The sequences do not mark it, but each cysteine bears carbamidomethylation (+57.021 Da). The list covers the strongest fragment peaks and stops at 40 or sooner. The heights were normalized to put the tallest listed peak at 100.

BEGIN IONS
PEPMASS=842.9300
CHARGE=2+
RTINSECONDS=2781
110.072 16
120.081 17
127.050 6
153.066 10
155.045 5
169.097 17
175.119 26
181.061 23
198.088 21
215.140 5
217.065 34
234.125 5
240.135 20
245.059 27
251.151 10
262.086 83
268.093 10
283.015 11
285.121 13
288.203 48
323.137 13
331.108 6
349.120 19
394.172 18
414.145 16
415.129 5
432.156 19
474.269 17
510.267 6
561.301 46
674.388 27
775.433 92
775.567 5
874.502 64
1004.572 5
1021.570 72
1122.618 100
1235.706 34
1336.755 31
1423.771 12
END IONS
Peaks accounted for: 120.081 -> F immonium | 175.119 -> y1 | 198.088 -> b2-CH4SO | 215.140 -> internal TL | 245.059 -> b2-NH3 | 262.086 -> b2 | 285.121 -> b3-CH4SO | 288.203 -> y2 | 331.108 -> b3-H2O | 349.120 -> b3 | 432.156 -> b4-H2O | 474.269 -> y4 | 561.301 -> y5 | 674.388 -> y6 | 775.433 -> y7 | 874.502 -> y8 | 1021.570 -> y9 | 1122.618 -> y10 | 1235.706 -> y11 | 1336.755 -> y12 | 1423.771 -> y13
Suggested sequence: M(+15.99)NSTLTFVTLSGELR
How sure: 0.90
Could also be: none close
Theoretical neutral mass: 1683.8502 Da; Precursor error: -2.8 ppm; Bond coverage: 12 of 14

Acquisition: The sample was taken from Homo sapiens. Spectra were acquired by HCD fragmentation.